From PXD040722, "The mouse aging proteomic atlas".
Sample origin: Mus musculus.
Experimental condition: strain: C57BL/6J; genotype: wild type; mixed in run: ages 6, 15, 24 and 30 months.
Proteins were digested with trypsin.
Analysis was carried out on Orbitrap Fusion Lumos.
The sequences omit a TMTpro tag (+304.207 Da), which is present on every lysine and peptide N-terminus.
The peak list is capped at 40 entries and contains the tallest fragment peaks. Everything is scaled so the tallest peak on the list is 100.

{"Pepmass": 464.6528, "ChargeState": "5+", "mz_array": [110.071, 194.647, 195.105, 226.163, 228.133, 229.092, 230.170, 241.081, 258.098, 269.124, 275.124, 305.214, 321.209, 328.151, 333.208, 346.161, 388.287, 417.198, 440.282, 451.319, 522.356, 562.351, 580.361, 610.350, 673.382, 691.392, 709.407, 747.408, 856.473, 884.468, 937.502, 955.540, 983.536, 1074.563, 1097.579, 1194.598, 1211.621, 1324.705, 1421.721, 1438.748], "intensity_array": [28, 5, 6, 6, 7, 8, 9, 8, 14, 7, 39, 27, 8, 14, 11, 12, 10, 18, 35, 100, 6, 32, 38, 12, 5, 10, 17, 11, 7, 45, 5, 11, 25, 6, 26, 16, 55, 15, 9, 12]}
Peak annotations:
y1 +K: 451.32
y1(2+): 226.16
y2 +E: 580.36
y3 +E: 709.41
b5: 884.47
b6 +V: 983.54
b7 +N: 1097.58
b8 +N: 1211.62
b9 +L: 1324.71
b10 +N: 1438.75
y2-H2O: 562.35
y3-H2O: 691.39
b8-NH3: 1194.60
b10-NH3: 1421.72
a5: 856.47
a6: 955.54
int(NL): 228.13
int(NN): 229.09
imm H: 110.07
whole tag: 305.21
First choice: HHAAYVNNLNATEEK
Conf.: confident
Modifications: only the fixed ones
Chemical formula: C89[13C]14H161N25[15N]4O31
Precursor mass error: +0.5 ppm
Share of listed intensity explained: 67%
Bonds covered: 9 of 14
Protein: Superoxide dismutase [Mn], mitochondrial (Sod2, P09671)
Protein positions: 54-68
Protein's organism: Mus musculus
Observed mass: 2318.228 Da
Stretches of unproven order: H1-Y5, A11-T12